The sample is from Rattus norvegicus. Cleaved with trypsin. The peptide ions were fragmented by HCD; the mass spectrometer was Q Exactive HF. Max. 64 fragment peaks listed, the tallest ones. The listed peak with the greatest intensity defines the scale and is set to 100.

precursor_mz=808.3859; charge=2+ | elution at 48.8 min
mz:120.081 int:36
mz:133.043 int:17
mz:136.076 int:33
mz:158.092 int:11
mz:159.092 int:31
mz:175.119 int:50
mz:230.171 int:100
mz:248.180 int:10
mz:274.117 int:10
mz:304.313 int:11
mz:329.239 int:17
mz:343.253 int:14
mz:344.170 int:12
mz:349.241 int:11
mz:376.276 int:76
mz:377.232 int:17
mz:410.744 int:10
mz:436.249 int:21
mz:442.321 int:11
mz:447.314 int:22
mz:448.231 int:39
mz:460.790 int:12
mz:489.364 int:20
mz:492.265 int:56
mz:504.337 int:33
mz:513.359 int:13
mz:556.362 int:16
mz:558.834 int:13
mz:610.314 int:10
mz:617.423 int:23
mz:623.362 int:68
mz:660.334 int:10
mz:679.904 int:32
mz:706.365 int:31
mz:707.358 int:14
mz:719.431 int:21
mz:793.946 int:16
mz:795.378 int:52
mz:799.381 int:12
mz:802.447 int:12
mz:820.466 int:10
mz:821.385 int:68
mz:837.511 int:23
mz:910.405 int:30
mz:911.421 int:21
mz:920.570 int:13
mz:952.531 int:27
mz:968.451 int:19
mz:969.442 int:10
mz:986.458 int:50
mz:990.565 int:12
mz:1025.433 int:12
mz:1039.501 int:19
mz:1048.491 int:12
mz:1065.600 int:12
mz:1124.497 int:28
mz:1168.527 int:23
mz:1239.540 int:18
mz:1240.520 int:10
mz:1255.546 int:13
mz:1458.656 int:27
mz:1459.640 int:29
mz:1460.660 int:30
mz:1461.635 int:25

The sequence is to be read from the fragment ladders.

The 2+ precursor at m/z 808.3859 corresponds to a neutral mass of 1614.757 Da.

y-ion series, C-terminus onward, starting at 19.018 (water plus a proton):
y1 175.119: +156.101 = R
y3 448.231: +273.112 = possibly C(+57.02) + L/I, or S + W (order not shown)
y? 795.378: +347.147 = a gap, not read here
y? 910.405: +115.027 = D
y? 1025.433: +115.028 = D
y? 1124.497: +99.064 = V
y? 1239.540: +115.043 = D
Remainder from the last y ion to MH+: 376.22 = F with the terminal +229.16

Take a proton (1.007) as the start and read the b series from the N-terminus:
b1 377.232: +376.225 = F with the terminal +229.16
b2 492.265: +115.033 = D
b4 706.365: +214.100 = possibly D + V (order not shown)
b5 821.385: +115.020 = D
b6 968.451: +147.066 = F
b7 1039.501: +71.050 = A
b8 1168.527: +129.026 = E
b9 1255.546: +87.019 = S
Delta (MH+ - H2O - last b): 342.21 = a gap, not read here

Given the precursor mass, the b ion at 1255.546 and the y ion at 175.119 break bonds that are 186.11 apart: W

With a calculated mass of 1614.752 Da, (tmt)-FDVDDFAESWR is the matched peptide.

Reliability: very high
Fragment ions: 230.171 = intact tag, 821.385 = b5, 492.265 = b2, 795.378 = y6, 175.119 = y1, 448.231 = y3, 120.081 = immonium F, 159.092 = immonium W, 706.365 = b4, 910.405 = y7, 1124.497 = y9, 1168.527 = b8, 968.451 = b6, 1039.501 = b7, 1239.540 = y10, 377.232 = b1, 1255.546 = b9, 344.170 = y2-NH3, 799.381 = prec-H2O^2, 1025.433 = y8, 158.092 = y1-NH3, 349.241 = a1